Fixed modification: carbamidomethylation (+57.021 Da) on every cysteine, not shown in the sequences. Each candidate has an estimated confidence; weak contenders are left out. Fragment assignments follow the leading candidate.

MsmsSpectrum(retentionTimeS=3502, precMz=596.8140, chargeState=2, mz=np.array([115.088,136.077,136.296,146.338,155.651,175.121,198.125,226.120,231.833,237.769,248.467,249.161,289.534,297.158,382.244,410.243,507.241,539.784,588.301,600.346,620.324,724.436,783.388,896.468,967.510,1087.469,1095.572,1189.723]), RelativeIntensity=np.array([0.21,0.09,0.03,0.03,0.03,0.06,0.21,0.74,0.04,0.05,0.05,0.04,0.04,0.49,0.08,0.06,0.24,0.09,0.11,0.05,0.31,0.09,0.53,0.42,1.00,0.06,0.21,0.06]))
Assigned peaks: {"136.077": "Y immonium", "175.121": "y1", "198.125": "a2", "226.120": "b2", "297.158": "b3", "410.243": "b4", "507.241": "y4", "588.301": "precursor-NH3++", "620.324": "y5", "783.388": "y6", "896.468": "y7", "967.510": "y8", "1095.572": "y9"}
Candidates:
1) PQALYLSNMR: 0.99
Mods: none | Elemental formula: C52H85N15O15S | Calculated monoisotopic mass: 1191.6070 Da | Backbone bonds with an ion: 7 of 9

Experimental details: The specimen is from Homo sapiens. Fragmentation = HCD.